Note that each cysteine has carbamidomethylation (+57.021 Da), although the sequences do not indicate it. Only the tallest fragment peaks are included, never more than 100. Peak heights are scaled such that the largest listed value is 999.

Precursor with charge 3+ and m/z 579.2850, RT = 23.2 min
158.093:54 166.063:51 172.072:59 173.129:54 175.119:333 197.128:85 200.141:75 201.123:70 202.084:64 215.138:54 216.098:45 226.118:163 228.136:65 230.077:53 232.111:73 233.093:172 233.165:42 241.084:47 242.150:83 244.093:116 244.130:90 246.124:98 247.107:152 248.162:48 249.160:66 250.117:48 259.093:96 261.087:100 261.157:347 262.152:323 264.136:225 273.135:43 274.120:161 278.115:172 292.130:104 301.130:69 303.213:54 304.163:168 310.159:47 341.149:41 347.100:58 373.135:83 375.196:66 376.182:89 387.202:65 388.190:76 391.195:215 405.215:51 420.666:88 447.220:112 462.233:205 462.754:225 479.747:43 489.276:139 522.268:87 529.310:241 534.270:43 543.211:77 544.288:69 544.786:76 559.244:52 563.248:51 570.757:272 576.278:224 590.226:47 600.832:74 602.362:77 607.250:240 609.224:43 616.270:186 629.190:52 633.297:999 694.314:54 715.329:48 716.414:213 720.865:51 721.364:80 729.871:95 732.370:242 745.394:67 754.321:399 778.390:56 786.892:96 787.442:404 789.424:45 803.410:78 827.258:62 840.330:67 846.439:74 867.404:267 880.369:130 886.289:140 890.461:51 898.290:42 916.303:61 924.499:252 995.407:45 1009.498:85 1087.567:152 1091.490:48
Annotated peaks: 158.093 -> y1-NH3 | 175.119 -> y1 | 250.117 -> a2 | 261.087 -> b2-NH3 | 278.115 -> b2 | 373.135 -> NEE internal | 462.754 -> y8++ | 489.276 -> y4 | 544.288 -> y9++ | 544.786 -> y9++ iso1 | 600.832 -> y10++ | 602.362 -> y5 | 720.865 -> y12-H2O++ | 721.364 -> y12-NH3++ | 729.871 -> y12++ | 786.892 -> y13++ | 787.442 -> y7 | 924.499 -> y8 | 1087.567 -> y9
Potential peptides:
1. YNEEIYHANISVQR: 0.99
Formula: C76H114N22O25
Monoisotopic mass: 1734.8325 Da
Intensity explained: 21%
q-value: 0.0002
Residues the ladder does not order: A8-N9, S11-Q13
Apparently also in the isolation window: QYIFCADNK/2 at m/z 579.77, with 261.157 -> y2 | 292.130 -> b2 | 376.182 -> y3 | 405.215 -> b3 | 447.220 -> y4 | 607.250 -> y5 | 754.321 -> y6 | 867.404 -> y7

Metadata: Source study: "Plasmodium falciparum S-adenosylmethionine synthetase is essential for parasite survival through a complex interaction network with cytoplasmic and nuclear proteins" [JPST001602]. Sample conditions: organism: Plasmodium falciparum; strain: NF54; extract: streptavidin pull-down of biotinylated proteins; method: nanoLC-MS/MS Orbitrap Exploris 480 DDA positive mode. Digestion enzyme: trypsin. Ions fragmented via HCD.